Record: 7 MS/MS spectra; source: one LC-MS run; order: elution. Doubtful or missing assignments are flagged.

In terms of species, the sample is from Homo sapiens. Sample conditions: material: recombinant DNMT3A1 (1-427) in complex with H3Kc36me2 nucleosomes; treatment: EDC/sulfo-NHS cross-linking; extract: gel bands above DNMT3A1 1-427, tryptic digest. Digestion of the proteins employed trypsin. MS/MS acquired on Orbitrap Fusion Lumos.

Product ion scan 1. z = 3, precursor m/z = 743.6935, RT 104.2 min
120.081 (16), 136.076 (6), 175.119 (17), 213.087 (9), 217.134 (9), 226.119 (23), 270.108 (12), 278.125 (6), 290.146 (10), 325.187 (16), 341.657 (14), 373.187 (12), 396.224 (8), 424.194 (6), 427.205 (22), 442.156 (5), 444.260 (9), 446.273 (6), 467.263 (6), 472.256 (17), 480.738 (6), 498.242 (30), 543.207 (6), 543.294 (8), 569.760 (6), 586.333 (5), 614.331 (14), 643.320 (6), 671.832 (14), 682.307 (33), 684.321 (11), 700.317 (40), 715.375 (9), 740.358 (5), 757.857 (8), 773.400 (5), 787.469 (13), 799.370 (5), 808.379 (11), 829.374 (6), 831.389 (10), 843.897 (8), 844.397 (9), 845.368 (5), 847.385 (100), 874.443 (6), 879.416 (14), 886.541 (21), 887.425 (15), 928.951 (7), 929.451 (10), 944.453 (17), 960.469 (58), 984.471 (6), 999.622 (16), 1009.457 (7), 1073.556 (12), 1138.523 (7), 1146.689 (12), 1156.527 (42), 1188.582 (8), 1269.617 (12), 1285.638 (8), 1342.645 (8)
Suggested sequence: FPQVAATGDGPDIIFW(+15.99)AHDR
Confidence: medium, 75%
Runners-up: something unlisted (very low, 25%)
Measured neutral mass: 2228.059 Da
Fragment annotation: 847.385: y6 | 960.469: y7 | 1156.527: b12 | 700.317: y5 | 682.307: y5-H2O | 498.242: y4 | 226.119: int(PQ) | 427.205: y3 | 175.119: y1 | 944.453: b10 | 472.256: b4 | 120.081: immonium F | 325.187: int(PQV) | 887.425: b9 | 879.416: y16(2+) | 671.832: y11(2+) | 341.657: y5-H2O(2+) | 614.331: b6 | 1073.556: y8 | 1269.617: b13 | 373.187: b3 | 270.108: int(DGP) | 808.379: y14(2+) | 929.451: y17(2+) M+1 | 290.146: y2 | 444.260: a4 | 217.134: a2 | 213.087: int(PD) | 844.397: y15(2+) M+1 | 715.375: b7 | 1342.645: y11 | 757.857: y13(2+) | 543.294: b5 | 396.224: int(PQVA) | 1188.582: y9 | 1285.638: y10 | 843.897: y15(2+) | 928.951: y17(2+) | 1138.523: b12-H2O | 984.471: y18-NH3(2+) | 829.374: y6-H2O | 424.194: y6(2+) | 467.263: int(PQVAA) | 480.738: y7(2+) | 643.320: y10(2+) | 799.370: y14-H2O(2+) | 586.333: a6

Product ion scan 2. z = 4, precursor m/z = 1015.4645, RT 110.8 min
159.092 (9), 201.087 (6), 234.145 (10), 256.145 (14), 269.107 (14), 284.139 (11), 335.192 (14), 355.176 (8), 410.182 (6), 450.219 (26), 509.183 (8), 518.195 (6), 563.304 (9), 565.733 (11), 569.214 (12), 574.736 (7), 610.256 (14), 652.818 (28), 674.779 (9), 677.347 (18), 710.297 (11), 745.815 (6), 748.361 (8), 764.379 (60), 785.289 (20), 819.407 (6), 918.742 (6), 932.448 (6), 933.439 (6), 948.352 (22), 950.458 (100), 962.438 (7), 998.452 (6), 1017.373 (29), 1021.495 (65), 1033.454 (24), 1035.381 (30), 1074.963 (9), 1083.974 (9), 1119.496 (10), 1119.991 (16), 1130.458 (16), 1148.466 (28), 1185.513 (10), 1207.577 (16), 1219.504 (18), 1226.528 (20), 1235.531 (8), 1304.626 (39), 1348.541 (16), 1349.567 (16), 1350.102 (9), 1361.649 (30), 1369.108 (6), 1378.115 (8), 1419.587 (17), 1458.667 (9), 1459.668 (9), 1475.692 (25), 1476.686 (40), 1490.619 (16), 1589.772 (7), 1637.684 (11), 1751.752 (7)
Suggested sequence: HMNADTDYSIAEAAFNKGETAMTINGPWAWSNIDTSK selected as M+1
Confidence: medium, 75%
Runners-up: HMNADTDYSIAEAAFNKGETAMTIN(+0.98)GPWAWSNIDTSK (very low, 15%)
A deamidated peptide is hard to tell from a heavier isotope of the unmodified one.
From protein: Maltose/maltodextrin-binding periplasmic protein (malE, P0AEX9)
Residues: 229-265
Measured neutral mass: 4057.829 Da (M+1 peak)
Fragment annotation for the leading candidate: 950.458: y8 | 1021.495: y9 | 764.379: y7 | 1476.686: y13 M+1 | 1304.626: y11 | 1361.649: y12 | 1035.381: b9 | 1017.373: b9-H2O | 1148.466: b10 | 652.818: y11(2+) | 450.219: y4 | 1475.692: y13 | 1033.454: b19(2+) | 948.352: b8 | 1226.528: b23-H2O(2+) | 785.289: b7 | 677.347: y6 | 1219.504: b11 | 1419.587: b13 | 1130.458: b10-H2O | 1348.541: b12 | 1119.991: b21(2+) M+1 | 1207.577: y10 | 1490.619: b14 | 335.192: y3 | 610.256: b11(2+) | 269.107: b2 | 256.145: int(PW-CO) | 569.214: b5 | 284.139: int(PW) | 565.733: b10-H2O(2+) | 1637.684: b15 | 710.297: b13(2+) | 1119.496: b21(2+) | 234.145: y2 | 1459.668: y13-NH3 M+1 | 1458.667: y13-NH3 | 1074.963: b20-H2O(2+) | 674.779: b12(2+) | 563.304: y5 | 1083.974: b20(2+) | 355.176: int(PWA) | 1235.531: b23(2+) | 574.736: b10(2+) | 932.448: y8-H2O | 745.815: b14(2+) | 918.742: b26(3+) | 1369.108: b26-NH3(2+) | 201.087: int(AE) | 518.195: b9(2+) | 933.439: y8-NH3

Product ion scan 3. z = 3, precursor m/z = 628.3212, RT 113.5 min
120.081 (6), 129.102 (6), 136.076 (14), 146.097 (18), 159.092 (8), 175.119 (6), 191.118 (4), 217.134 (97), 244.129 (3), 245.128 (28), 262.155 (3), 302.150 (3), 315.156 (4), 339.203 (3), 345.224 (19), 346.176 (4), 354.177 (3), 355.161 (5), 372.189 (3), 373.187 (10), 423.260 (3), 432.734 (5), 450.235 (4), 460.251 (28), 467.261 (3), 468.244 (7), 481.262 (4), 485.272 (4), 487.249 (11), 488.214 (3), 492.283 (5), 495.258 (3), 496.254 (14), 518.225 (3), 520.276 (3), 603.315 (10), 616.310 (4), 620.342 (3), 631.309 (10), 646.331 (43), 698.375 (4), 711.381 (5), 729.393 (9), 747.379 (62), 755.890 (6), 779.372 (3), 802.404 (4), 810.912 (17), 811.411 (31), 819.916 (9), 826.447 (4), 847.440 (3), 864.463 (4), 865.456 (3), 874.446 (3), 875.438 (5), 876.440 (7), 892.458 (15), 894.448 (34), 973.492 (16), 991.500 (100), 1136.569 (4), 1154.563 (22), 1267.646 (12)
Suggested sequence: (+26.02)-AFQDKLYPFTWDAVR
Confidence: medium, 80%
Runners-up: something unlisted (very low, 20%)
Measured neutral mass: 1881.942 Da
Fragment annotation: 991.500: y8 | 217.134: a2 | 747.379: y6 | 646.331: y5 | 894.448: y7 | 811.411: y13-NH3(2+) | 245.128: b2 | 460.251: y4 | 1154.563: y9 | 345.224: y3 | 810.912: y13-H2O(2+) | 973.492: y8-H2O | 892.458: b7 | 496.254: y8(2+) | 136.076: immonium Y | 1267.646: y10 | 487.249: y8-H2O(2+) | 373.187: b3 | 729.393: b6 | 819.916: y13(2+) | 159.092: immonium W | 876.440: y7-H2O | 175.119: y1 | 120.081: immonium F | 755.890: y12(2+) | 711.381: b6-H2O | 875.438: b7-NH3 | 485.272: int(QDKL) | 1136.569: b9 | 315.156: y5-NH3(2+) | 346.176: int(PFT) | 616.310: b5 | 698.375: y11(2+) | 864.463: a7 | 495.258: b8(2+) | 874.446: b7-H2O | 520.276: int(DKLY) | 372.189: int(QDK) | 244.129: int(DK) | 488.214: b4

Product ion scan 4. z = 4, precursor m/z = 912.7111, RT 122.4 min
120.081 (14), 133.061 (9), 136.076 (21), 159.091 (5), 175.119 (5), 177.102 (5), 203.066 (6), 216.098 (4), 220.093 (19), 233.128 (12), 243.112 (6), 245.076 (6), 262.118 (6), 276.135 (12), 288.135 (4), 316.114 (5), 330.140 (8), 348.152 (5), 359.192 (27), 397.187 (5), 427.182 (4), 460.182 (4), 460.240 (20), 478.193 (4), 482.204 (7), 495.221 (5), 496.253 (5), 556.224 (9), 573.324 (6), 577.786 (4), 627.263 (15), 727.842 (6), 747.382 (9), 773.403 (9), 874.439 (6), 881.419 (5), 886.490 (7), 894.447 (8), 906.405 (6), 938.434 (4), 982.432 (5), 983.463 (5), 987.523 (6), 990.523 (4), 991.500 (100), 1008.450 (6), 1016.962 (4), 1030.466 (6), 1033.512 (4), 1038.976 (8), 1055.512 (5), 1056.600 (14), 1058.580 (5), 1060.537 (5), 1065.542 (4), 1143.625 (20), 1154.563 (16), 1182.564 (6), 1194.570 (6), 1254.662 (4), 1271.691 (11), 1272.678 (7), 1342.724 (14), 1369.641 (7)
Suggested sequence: FGGYAQSGLLAEITPDKAFQDK(+42.01)LYPFTWDAVR selected as M+1
Confidence: medium, 70%
Runners-up: FGGYAQSGLLAEITPDK(+42.01)AFQDKLYPFTWDAVR selected as M+1 (very low, 20%)
Same sequence; the site is what is uncertain.
From protein: Maltose/maltodextrin-binding periplasmic protein (malE, P0AEX9)
Residues: 93-124
Measured neutral mass: 3646.815 Da (M+1 peak)
Fragment annotation for the leading candidate: 991.500: y8 | 136.076: immonium Y | 1154.563: y9 | 120.081: immonium F | 747.382: y6 | 894.447: y7 | 262.118: b3 | 1194.570: b12 | 881.419: b9 | 496.253: y8(2+) | 177.102: a2 | 175.119: y1 | 159.091: immonium W | 577.786: y9(2+) | 1065.542: b11

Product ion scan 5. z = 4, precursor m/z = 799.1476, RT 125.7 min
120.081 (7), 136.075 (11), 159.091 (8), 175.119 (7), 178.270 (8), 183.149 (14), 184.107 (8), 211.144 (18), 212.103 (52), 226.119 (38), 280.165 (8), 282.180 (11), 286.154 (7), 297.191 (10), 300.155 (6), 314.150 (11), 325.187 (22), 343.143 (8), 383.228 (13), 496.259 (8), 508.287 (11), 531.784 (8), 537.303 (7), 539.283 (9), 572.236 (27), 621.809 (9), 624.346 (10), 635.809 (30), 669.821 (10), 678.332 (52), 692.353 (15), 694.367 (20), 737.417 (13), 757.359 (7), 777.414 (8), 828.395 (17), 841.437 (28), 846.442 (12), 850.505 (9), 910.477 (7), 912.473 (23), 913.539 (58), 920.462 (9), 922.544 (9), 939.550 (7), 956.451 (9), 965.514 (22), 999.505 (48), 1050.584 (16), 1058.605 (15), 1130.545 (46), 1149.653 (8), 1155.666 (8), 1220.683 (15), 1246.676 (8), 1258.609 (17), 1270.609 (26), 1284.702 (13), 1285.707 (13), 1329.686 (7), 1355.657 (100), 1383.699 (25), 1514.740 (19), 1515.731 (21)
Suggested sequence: (+26.02)-IAATMENAQKGEIMPNIPQMSAFWYAVR
Confidence: fairly high, 85%
Runners-up: something unlisted (very low, 15%)
Modifications: an acetaldehyde adduct on the N-terminus
From protein: Maltose/maltodextrin-binding periplasmic protein (malE, P0AEX9)
Residues: 343-370
Measured neutral mass: 3192.561 Da
Fragment annotation: 1355.657: y11 | 212.103: int(PN) | 678.332: y11(2+) | 999.505: y8 | 1130.545: y9 | 226.119: int(PQ) | 635.809: b12(2+) | 841.437: y6 | 1270.609: b12 | 1383.699: b13 | 912.473: y7 | 325.187: int(PNI) | 1515.731: b14 M+1 | 694.367: y5 | 1514.740: b14 | 211.144: b2 | 1258.609: y10 | 828.395: b8 | 692.353: b13(2+) | 183.149: a2 | 383.228: b4 | 136.075: immonium Y | 508.287: y4 | 282.180: b3 | 669.821: y11-NH3(2+) | 956.451: b9 | 184.107: int(PN-CO) | 343.143: int(MPN) | 159.091: immonium W | 496.259: b5-H2O | 175.119: y1 | 757.359: b7 | 120.081: immonium F | 300.155: int(GEI)

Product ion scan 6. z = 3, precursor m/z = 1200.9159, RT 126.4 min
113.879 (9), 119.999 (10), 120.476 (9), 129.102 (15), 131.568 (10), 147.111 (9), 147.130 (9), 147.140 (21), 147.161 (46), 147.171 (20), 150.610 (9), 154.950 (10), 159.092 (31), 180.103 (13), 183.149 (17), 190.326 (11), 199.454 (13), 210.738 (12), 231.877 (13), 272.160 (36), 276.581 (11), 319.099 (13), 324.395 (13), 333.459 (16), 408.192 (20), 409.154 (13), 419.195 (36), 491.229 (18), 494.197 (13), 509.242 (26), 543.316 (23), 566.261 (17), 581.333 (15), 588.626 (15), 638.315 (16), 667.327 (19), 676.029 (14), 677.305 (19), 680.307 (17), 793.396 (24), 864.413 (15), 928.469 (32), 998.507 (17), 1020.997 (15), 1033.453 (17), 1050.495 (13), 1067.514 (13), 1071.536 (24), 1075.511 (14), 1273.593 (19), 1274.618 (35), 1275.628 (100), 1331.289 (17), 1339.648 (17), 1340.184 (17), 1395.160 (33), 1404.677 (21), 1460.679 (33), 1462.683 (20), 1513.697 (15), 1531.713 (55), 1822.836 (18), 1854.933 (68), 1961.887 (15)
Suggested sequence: SALM(+15.99)FNLQEPYFTWPLIAADGGYAFKYENGK(+42.01) selected as M+1
Confidence: medium, 80%
Runners-up: something unlisted (very low, 20%)
Measured neutral mass: 3599.726 Da (M+1 peak)
Fragment annotation: 1275.628: y22(2+) | 272.160: b3 | 419.195: b4 | 1395.160: y24-H2O(2+) | 928.469: y17(2+) | 159.092: immonium W | 509.242: int(PYFT) | 793.396: b7 | 408.192: int(PYF) | 491.229: y8-NH3(2+) | 566.261: b5 | 680.307: b6 | 998.507: y8 | 1033.453: b9-NH3 | 638.315: y11(2+) | 581.333: int(PLIAAD) | 409.154: int(M(+15.99)FN) | 1050.495: b9

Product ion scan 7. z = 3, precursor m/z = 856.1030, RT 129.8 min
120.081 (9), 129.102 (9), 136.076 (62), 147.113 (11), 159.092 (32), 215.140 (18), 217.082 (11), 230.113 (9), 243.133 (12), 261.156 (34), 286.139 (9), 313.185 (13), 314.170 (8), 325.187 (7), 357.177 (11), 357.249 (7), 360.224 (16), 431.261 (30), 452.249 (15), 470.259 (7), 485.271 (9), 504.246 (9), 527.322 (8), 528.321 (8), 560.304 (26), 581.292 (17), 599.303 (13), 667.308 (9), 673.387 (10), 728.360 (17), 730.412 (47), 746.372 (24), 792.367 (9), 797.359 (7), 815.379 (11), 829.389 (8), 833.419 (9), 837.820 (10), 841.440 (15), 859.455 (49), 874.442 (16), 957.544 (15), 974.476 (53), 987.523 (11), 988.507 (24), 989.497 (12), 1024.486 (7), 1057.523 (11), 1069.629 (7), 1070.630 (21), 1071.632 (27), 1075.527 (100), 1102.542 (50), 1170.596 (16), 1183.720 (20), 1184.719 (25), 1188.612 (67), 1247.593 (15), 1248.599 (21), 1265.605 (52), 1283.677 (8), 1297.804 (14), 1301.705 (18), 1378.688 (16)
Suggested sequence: ELAK(+27.99)EFLENYLLTDEGLEAVNK
Confidence: fairly high, 85%
Runners-up: something unlisted (very low, 15%)
Modifications: formylation on K4
From protein: Maltose/maltodextrin-binding periplasmic protein (malE, P0AEX9)
Residues: 300-321
Measured neutral mass: 2565.287 Da
Fragment annotation: 1075.527: y10 | 1188.612: y11 | 136.076: immonium Y | 974.476: y9 | 1265.605: b10 | 1102.542: b9 | 859.455: b7 | 730.412: y7 | 261.156: y2 | 431.261: y4 | 560.304: y5 | 988.507: b8 | 746.372: b6 | 1248.599: b10-H2O M+1 | 215.140: a2 | 1301.705: y12 | 581.292: b5-H2O | 728.360: b6-H2O | 360.224: y3 | 1378.688: b11 | 1170.596: y11-H2O | 452.249: b4-H2O | 841.440: b7-H2O | 1247.593: b10-H2O | 599.303: b5 | 243.133: b2 | 1057.523: y10-H2O | 217.082: int(TD) | 357.177: int(AK(+27.99)E) | 147.113: y1 | 673.387: y6 | 504.246: int(AK(+27.99)EF) | 129.102: y1-H2O | 286.139: int(K(+27.99)E) | 120.081: immonium F | 1283.677: y12-H2O | 314.170: b3 | 470.259: b4